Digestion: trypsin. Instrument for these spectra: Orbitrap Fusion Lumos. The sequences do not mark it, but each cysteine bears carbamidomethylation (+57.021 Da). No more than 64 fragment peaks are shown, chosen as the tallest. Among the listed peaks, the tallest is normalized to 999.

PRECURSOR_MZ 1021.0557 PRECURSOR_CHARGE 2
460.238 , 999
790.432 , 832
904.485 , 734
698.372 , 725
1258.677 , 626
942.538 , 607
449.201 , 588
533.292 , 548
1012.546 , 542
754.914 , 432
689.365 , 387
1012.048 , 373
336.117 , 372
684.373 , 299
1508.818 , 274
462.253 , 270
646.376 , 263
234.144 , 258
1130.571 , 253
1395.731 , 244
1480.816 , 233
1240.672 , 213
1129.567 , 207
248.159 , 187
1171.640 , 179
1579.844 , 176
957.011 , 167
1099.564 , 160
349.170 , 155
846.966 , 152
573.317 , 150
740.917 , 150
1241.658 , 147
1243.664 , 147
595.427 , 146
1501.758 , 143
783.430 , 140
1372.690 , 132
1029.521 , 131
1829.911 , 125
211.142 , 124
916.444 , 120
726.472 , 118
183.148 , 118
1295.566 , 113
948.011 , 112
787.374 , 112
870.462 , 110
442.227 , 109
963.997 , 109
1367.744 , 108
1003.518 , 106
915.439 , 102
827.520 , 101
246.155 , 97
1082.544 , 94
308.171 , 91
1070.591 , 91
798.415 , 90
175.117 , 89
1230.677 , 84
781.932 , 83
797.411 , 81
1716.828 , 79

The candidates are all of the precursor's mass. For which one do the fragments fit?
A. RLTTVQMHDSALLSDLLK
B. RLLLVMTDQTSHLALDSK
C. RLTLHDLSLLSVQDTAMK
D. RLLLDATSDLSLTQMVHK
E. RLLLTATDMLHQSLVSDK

B. For the b and y ions, the match counts are 2 for A, 24 for B, 2 for C, 1 for D and 4 for E.

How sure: 0.99
Interpreted peaks:
  790.43 b14^2
  904.49 b16^2
  698.37 b12^2
  1258.68 b11
  942.54 b8
  533.29 y5
  1012.55 precursor-NH3^2
  754.91 b13^2
  689.37 b12-H2O^2
  1012.05 precursor-H2O^2
  1508.82 b13
  462.25 y4
  646.38 y6
  234.14 y2
  1395.73 b12
  1480.82 a13
  1240.67 b11-H2O
  1171.64 b10
  1579.84 b14
  1099.56 y10
  349.17 y3
  846.97 b15^2
  1241.66 b11-NH3
  595.43 b5
  783.43 y7
  726.47 b6
  948.01 b17^2
  870.46 y8
  1367.74 a12
  827.52 b7
  1082.54 y10-NH3
  1070.59 b9
  1230.68 a11